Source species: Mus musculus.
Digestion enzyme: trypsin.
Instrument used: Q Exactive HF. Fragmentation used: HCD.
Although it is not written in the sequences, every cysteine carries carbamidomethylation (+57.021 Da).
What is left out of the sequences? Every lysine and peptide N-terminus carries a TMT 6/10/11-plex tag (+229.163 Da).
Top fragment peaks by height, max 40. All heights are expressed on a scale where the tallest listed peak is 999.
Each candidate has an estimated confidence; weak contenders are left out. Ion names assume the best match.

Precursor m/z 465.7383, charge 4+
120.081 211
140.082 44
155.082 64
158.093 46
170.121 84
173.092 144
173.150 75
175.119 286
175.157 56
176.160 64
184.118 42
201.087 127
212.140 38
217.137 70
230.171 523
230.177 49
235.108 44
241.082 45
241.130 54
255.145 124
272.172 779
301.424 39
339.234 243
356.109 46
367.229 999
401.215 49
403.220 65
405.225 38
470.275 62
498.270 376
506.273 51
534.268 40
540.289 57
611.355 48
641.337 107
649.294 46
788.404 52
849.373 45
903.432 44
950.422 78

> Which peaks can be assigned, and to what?
y1 (175.119), y2 (272.172), y3 (401.215), y6^2 (403.220), b1 (367.229), b1^2 (184.118), b2 (498.270), b3 (611.355), y1-NH3 (158.093), y2-NH3 (255.145), y4-NH3 (540.289), y5-NH3 (641.337), y6-NH3 (788.404), y7-NH3 (903.432), a1 (339.234), a2 (470.275), int. AE-CO (173.092), int. AE (201.087), int. FTR (405.225), int. FTRE (534.268), immonium F (120.081), intact tag (230.171)

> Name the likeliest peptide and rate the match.
HMLAEEDFTREPR
Estimated probability: 99%

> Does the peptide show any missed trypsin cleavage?
1 found, after R10.